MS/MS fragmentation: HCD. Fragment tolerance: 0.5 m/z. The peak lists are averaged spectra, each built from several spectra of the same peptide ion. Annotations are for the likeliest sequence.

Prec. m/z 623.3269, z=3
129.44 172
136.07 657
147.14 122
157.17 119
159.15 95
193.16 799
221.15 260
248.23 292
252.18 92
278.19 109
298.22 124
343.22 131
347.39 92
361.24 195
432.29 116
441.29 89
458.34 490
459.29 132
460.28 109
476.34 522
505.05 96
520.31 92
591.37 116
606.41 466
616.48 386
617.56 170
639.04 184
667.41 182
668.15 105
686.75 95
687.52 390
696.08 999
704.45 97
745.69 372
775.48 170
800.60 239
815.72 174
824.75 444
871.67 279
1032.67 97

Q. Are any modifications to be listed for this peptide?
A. Modifications to report: none.

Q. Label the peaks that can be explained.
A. 147.14 (y1), 248.23 (y2), 347.39 (y3), 616.48 (y6), 687.52 (y7), 800.60 (y8), 871.67 (y9), 505.05 (y10(2+)), 639.04 (y13(2+)), 667.41 (y14(2+)), 696.08 (y15(2+)), 745.69 (y16(2+)), 824.75 (y18(2+)), 221.15 (b2), 278.19 (b3), 591.37 (b13(2+)), 815.72 (y18-H2O(2+)), 361.24 (b4-H2O), 193.16 (a2), 775.48 (a9), 136.07 (Y immonium), 617.56 (y6+i)

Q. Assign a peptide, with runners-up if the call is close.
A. GYGTVGGPNGHAIAPATVTK (confidence 0.99)

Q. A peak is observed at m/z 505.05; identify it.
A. The identity of the m/z 505.05 peak is y10(2+): the last 10 residues (HAIAPATVTK), charge 2+.